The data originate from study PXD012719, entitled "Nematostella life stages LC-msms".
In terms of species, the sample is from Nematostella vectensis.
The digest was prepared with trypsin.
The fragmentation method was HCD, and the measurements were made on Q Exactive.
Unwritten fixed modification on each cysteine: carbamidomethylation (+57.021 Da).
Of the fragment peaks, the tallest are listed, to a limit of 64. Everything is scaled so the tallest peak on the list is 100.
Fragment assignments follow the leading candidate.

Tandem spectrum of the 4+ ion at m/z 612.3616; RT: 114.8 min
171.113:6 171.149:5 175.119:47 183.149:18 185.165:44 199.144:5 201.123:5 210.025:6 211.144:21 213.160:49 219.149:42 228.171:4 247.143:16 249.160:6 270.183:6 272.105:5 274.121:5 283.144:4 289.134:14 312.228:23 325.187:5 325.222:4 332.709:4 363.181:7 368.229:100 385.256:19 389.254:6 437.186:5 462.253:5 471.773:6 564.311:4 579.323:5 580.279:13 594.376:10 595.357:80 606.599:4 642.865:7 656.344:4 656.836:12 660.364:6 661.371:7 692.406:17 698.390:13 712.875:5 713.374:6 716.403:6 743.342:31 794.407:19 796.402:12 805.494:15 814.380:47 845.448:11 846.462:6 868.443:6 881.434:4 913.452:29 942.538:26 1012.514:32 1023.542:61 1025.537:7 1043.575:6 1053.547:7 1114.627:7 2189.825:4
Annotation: 471.77 -> y(8)^2, 579.32 -> b(5), 642.87 -> y(12)^2, 692.41 -> b(6), 716.40 -> y(13)^2, 805.49 -> b(7), 942.54 -> y(8), 1043.58 -> y(9), 1114.63 -> y(10)
Peptide matches:
  KHEAIILPLFGIATPFHISTIK	90%
Modifications: none | Molecular formula: C118H188N28O28 | Theoretical neutral mass: 2445.4148 Da | Explained intensity: 9% | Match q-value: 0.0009 | Protein match: FACT complex subunit (NEMVEDRAFT_v1g247576, A7SV15) | Location: 545-566 | Neutral mass: 2445.417 Da | Residues whose order the peaks leave open: K1-I5, P8-L9, G11-I12, P15-K22
Likely interfering peptide: VIVVAYANYGR [z=2] - 175.12 -> y(1), 213.16 -> b(2), 312.23 -> b(3), 580.28 -> y(5), 743.34 -> y(6), 814.38 -> y(7), 913.45 -> y(8), 1012.51 -> y(9)